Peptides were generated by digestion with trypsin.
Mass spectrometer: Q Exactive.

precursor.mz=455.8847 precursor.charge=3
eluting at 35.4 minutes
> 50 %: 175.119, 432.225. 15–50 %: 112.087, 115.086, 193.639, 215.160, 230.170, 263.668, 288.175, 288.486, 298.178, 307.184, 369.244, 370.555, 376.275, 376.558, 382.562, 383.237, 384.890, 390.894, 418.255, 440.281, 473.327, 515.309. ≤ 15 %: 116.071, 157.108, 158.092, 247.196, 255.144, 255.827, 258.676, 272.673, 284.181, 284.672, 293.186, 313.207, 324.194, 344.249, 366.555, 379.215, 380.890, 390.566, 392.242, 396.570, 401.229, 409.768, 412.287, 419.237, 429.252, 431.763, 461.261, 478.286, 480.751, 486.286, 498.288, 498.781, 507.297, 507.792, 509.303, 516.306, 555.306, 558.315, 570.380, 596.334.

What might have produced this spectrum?
(+229.16)-RAS(+79.97)S(+79.97)PFRR
Posterior probability: 99%
Alternatives: n/a

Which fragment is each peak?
{"112.087": "Imm-R-NH3", "157.108": "y1-H2O", "158.092": "y1-NH3", "175.119": "y1", "193.639": "b1^2", "230.170": "whole tag", "263.668": "b3-H3PO4^2", "288.175": "y4^2", "313.207": "y2-H2O", "440.281": "b2-NH3", "461.261": "y3-NH3", "478.286": "y3", "558.315": "y4-NH3"}

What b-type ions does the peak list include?
b1.

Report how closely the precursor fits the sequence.
The m/z should be 455.8846 in theory, so the error is +0.3 ppm.

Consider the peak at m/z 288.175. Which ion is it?
At m/z 288.175 the ion is y4^2, which denotes the last 4 residues (PFRR), charge 2+.